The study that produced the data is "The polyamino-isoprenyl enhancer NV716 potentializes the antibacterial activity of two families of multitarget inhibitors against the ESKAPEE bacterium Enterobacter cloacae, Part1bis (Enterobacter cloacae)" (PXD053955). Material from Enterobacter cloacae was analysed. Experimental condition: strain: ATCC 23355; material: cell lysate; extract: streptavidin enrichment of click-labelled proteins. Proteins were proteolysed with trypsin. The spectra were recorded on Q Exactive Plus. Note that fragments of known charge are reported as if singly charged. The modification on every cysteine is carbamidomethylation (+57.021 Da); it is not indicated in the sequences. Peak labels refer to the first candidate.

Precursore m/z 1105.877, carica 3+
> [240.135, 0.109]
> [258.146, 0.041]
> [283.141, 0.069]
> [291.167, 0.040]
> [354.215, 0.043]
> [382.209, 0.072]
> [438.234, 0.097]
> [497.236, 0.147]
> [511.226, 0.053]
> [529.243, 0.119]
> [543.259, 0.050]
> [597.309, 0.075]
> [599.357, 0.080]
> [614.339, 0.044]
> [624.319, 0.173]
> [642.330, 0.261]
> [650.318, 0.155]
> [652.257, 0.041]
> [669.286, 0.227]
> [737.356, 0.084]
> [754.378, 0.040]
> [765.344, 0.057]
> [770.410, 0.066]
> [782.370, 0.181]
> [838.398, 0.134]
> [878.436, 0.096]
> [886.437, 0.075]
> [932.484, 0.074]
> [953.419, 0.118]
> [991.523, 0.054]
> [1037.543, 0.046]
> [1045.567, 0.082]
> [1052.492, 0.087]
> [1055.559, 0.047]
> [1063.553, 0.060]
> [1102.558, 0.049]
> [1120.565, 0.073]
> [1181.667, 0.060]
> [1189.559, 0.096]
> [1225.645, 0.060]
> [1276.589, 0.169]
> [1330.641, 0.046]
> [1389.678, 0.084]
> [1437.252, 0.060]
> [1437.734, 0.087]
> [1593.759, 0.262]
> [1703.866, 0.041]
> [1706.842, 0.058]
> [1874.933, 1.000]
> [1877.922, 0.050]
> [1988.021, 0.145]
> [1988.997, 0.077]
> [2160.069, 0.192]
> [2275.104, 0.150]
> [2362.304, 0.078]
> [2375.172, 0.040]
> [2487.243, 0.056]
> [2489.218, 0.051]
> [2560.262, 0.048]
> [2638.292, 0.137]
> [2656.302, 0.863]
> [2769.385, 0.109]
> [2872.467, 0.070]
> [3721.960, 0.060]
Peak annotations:
291.167	y3 +SGK
438.234	y4 +F
650.318	y6 +PD
737.356	y7 +S
838.398	y8 +T
953.419	y9 +D
1052.492	y10 +V
1189.559	y11 +H
1276.589	y12 +S
1389.678	y13 +I
1593.759	y15 +GF
1706.842	y16 +I
1874.933	y18 +PA
1988.021	y19 +I
2160.069	y21 +GD
2275.104	y22 +D
2656.302	y26
2769.385	y27 +L
258.146	b3 +GTV
2638.292	y26-H2O
240.135	b3-H2O
529.243	b6-H2O
642.330	b7-H2O
283.141	int PAN
382.209	int PANV
497.236	int PANVD
599.357	int PAIGFI
Possible identities:
- GTVMGTLPANVDGDIPAIGFISHVDTSPDFSGK, 0.99
PTMs: none; Calculated mass: 3314.6129 Da; Matched intensity: 65%; Protein: Peptidase T (pepT, A0A7H8UJ51); Protein positions: 56-88; Observed mass: 3314.609 Da; Residues whose order the peaks leave open: G1-V3, M4-T6, P8-V11, G13-D14, P16-A17, G19-F20, P28-D29, S31-K33